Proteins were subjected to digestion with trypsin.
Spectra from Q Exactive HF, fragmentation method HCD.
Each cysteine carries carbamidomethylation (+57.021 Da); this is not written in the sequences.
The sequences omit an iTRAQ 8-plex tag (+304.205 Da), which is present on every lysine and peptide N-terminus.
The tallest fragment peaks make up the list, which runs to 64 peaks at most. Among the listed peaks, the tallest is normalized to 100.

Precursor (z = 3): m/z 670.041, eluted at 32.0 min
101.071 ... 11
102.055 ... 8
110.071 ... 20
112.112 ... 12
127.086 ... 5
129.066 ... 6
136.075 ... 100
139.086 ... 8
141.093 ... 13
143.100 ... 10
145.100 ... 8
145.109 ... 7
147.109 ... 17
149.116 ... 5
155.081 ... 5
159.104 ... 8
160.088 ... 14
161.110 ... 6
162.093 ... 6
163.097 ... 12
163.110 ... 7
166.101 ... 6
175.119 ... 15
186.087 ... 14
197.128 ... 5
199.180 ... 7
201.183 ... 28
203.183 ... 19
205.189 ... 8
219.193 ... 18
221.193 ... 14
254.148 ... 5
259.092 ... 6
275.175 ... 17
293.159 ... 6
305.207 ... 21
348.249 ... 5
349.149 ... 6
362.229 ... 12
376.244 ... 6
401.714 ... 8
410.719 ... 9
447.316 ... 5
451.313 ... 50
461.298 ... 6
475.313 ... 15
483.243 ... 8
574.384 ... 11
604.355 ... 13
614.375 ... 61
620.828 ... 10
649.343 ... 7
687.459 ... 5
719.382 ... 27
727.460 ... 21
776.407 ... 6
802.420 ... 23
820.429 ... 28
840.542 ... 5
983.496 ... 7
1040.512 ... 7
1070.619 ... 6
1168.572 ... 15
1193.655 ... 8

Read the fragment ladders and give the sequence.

Charge 3+ and m/z 670.041 put the neutral mass of the precursor at 2007.101 Da.

y series (read from the C-terminus; start 19.018, water plus a proton):
y1 451.313: +432.295 = K(+304.21)
y2 614.375: +163.062 = Y
y3 727.460: +113.085 = L/I
y4 840.542: +113.082 = L/I
MH+ exceeds the last y ion by 1167.57, corresponding to a stretch of undetermined residues

The b ions, taken from the N-terminus, build up from a proton (1.007):
b1 362.229: +361.222 = G with the terminal +304.21
b2 475.313: +113.084 = L/I
b3 604.355: +129.042 = E
b4 719.382: +115.027 = D
b5 820.429: +101.047 = T
b6 983.496: +163.067 = Y
b7 1040.512: +57.016 = G
b8 1168.572: +128.060 = Q

For the matched peptide, GIEDTYGQLIYK, the calculated mass is 2007.114 Da. The masses do not tell L from I, so that choice is not read from the ladders.

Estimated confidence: 0.99
Fragment annotation: 451.313 [y(1)], 614.375 [y(2)], 727.460 [y(3)], 840.542 [y(4)], 362.229 [b(1)], 475.313 [b(2)], 604.355 [b(3)], 719.382 [b(4)], 820.429 [b(5)], 983.496 [b(6)], 1040.512 [b(7)], 1168.572 [b(8)], 802.420 [b(5)-H2O], 447.316 [a(2)], 186.087 [internal GQ], 349.149 [internal YGQ], 101.071 [Imm-Q], 102.055 [Imm-E], 136.075 [Imm-Y], 305.207 [whole tag]